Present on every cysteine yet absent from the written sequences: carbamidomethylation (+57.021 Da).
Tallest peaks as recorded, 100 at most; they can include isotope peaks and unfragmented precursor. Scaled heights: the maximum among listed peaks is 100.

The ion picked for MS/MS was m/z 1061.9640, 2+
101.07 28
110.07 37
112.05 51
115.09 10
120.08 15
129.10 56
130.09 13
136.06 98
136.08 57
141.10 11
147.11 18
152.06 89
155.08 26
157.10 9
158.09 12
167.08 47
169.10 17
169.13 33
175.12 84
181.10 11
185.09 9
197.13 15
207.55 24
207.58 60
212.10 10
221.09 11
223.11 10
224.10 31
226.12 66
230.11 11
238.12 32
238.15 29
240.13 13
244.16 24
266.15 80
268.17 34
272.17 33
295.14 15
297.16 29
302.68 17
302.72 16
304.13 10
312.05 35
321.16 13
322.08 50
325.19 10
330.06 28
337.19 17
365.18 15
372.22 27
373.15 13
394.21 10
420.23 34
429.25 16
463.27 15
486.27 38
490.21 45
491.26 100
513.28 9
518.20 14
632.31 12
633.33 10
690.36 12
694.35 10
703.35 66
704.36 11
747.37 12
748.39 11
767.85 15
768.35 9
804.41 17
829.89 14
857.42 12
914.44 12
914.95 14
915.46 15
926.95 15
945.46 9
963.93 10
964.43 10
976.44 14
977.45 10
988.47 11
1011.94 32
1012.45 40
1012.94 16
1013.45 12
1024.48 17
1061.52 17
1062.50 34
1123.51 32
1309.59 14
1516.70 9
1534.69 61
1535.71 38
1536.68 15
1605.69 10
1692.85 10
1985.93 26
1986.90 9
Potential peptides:
1. GGASYGGGYQNSGYGGGFGGPQK [0.90]
Precursor mass error: -0.3 ppm; Explained intensity: 14%; Protein: Zinc knuckle domain-containing protein (NCU08923, Q7S753); Location: 100-122; Species: Neurospora crassa; Observed mass: 2121.913 Da
Explained peaks: 147.11 = y1, 372.22 = y3, 429.25 = y4, 486.27 = y5, 633.33 = y6, 690.36 = y7, 747.37 = y8, 804.41 = y9, 1024.48 = y11, 1516.70 = y15, 129.10 = y1-H2O, 130.09 = y1-NH3, 158.09 = a3, 101.07 = imm Q, 120.08 = imm F, 136.08 = imm Y

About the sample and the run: Source species: Neurospora crassa. Experimental condition: strain: FGSC 2489; genotype: wild type; medium: Vogel's salts, pre-grown on 2% sucrose; treatment: glucomannodextrins; dose: 2 mM; time: 2 minute; extract: IMAC phosphopeptide enrichment. Digestion protease: trypsin. Mass spectrometer used: Q Exactive.